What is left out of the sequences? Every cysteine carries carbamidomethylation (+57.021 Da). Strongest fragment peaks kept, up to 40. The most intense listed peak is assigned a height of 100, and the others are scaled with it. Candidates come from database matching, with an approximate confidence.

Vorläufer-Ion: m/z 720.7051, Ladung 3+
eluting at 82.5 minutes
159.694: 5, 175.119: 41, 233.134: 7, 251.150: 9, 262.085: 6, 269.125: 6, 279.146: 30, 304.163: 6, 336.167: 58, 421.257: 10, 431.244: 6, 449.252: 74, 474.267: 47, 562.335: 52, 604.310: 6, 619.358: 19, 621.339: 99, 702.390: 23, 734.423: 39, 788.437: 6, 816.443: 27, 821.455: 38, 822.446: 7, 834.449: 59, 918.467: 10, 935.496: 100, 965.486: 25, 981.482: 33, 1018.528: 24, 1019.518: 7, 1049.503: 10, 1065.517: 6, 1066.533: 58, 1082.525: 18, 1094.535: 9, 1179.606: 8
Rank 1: [+27.9949]-LHGLIGTNM[+15.9949]IMNSIFGLER (0.75) or [+27.9949]-LHGLIGTNMIM[+15.9949]NSIFGLER (0.10)
Same sequence; the site is what is uncertain.
Protein: Cyclic di-AMP receptor B (darB, O31698)
Residues: 57-75
What each peak is for the leading candidate: 175.119 y1 | 251.150 a2 | 262.085 int(NM[+15.9949]) | 279.146 b2 | 304.163 y2 | 336.167 b3 | 421.257 a4 | 431.244 b4-H2O | 449.252 b4 | 474.267 y4 | 562.335 b5 | 604.310 y5-NH3 | 619.358 b6 | 621.339 y5 | 702.390 b7-H2O | 734.423 y6 | 816.443 b8-H2O | 821.455 y7 | 834.449 b8 | 918.467 y8-NH3 | 935.496 y8 | 981.482 b9 | 1049.503 y9-NH3 | 1066.533 y9 | 1179.606 y10

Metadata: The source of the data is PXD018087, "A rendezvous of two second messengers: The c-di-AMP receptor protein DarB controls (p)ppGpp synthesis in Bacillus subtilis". The sample comes from Bacillus subtilis subsp. subtilis str. 168. Sample conditions: strain: 168; material: affinity pull-down eluate; extract: SDS-PAGE gel band, in-gel trypsin digest. Digestion was done with trypsin. Fragmentation | HCD.